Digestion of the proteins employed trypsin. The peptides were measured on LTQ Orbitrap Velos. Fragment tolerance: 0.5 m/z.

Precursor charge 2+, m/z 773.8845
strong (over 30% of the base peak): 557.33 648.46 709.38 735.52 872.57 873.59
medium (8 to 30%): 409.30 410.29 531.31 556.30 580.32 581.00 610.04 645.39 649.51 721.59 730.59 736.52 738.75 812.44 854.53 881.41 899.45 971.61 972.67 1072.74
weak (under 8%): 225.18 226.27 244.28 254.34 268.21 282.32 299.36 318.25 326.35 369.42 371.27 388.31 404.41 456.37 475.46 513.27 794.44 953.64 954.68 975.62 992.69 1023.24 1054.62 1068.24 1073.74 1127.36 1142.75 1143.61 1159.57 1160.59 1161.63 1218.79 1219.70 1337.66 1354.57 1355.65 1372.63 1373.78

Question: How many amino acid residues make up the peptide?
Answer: Residues: 14.

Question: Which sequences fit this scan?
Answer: SANDSTVHSPFTKR
Confidence: 0.99

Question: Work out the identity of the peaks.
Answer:
404.41: y3
648.46: y5
735.52: y6
872.57: y7
971.61: y8
1072.74: y9
1159.57: y10
580.32: y10^2
730.59: y13^2
388.31: b4
812.44: b8
899.45: b9
1143.61: b11
1372.63: b13
854.53: y7-H2O
953.64: y8-H2O
1054.62: y9-H2O
721.59: y13-H2O^2
371.27: b4-NH3
794.44: b8-H2O
881.41: b9-H2O
1354.57: b13-H2O
649.51: y5 iso1
736.52: y6 iso1
873.59: y7 iso1
972.67: y8 iso1
1073.74: y9 iso1
1160.59: y10 iso1
1373.78: b13 iso1

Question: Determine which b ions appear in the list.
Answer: b4, b8, b9, b11 and b13.

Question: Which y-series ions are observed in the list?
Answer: y3, y5, y6, y7, y8, y9, y10 and y13.

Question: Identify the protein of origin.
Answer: Ubiquitin-associated protein 2-like (Ubap2l, Q80X50), residues 428 to 441 (other genes whose proteins hold it: 1).